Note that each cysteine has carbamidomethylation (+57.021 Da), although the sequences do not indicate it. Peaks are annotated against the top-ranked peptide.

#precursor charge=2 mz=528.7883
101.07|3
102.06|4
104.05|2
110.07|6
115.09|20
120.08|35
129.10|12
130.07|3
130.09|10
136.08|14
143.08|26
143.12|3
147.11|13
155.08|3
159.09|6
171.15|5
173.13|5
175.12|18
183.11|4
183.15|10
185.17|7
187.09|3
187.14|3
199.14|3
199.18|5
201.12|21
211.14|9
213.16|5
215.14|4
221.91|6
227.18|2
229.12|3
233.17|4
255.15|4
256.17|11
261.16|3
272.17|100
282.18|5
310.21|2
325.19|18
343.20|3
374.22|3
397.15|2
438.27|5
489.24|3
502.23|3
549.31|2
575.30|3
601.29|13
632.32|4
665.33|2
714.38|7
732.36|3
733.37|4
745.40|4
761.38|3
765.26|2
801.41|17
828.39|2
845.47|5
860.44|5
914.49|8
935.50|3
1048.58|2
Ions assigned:
y1 +R 175.12
y2 +P 272.17
y4 +DD 502.23
y5 +V 601.29
y6 +L 714.38
y7 +S 801.41
y8 +L 914.49
b1 +(carb)-V 143.08
b2 +L 256.17
b3 +S 343.20
y2-NH3 255.15
b3-H2O 325.19
b4-H2O 438.27
a1 115.09
int(LS-CO) 173.13
int(LS-H2O) 183.11
int(LV-CO) 185.17
int(LS) 201.12
int(LV) 213.16
Call: (carb)-VLSLVDDPR 0.99
Modifications: carbamylation on the N-terminus
Formula: C45H77N13O16
Precursor mass error: +0.9 ppm
Share of listed intensity explained: 56%
Neutral mass: 1055.562 Da

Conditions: Sample from Homo sapiens. Sample details: material: bladder tissue; method: LC-MS/MS, Q Exactive HF. Protease used: trypsin. The data were collected using HCD fragmentation.